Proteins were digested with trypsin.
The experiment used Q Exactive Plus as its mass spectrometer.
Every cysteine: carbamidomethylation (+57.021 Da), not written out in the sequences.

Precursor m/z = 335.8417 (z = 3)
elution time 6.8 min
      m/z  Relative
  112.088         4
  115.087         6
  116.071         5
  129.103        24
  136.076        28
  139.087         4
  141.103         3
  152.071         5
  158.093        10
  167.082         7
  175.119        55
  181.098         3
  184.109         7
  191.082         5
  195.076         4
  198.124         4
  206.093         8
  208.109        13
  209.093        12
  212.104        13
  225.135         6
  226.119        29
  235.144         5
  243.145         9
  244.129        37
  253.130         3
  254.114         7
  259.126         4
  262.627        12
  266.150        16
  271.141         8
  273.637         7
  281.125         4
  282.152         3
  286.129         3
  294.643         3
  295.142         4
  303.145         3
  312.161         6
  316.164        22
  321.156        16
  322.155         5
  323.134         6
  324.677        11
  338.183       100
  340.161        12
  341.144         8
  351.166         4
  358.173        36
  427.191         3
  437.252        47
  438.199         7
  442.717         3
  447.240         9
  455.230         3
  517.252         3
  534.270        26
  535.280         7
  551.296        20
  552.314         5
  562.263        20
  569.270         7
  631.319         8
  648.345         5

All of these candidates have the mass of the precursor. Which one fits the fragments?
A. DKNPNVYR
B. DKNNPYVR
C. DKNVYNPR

Which one? A, DKNPNVYR.

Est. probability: 99%
Annotated peaks:
- 338.183: y2
- 175.119: y1
- 437.252: y3
- 244.129: b2
- 358.173: b3
- 226.119: b2-H2O
- 136.076: imm Y
- 534.270: y4-NH3
- 316.164: y5-NH3^2+
- 551.296: y4
- 321.156: y2-NH3
- 212.104: int(NP)
- 340.161: b3-H2O
- 324.677: y5^2+
- 158.093: y1-NH3
- 243.145: int(KN)
- 631.319: y5-NH3
- 341.144: b3-NH3
- 569.270: b5
- 438.199: b4-NH3
- 184.109: int(NP-CO)
- 648.345: y5
- 112.088: imm R-NH3
- 455.230: b4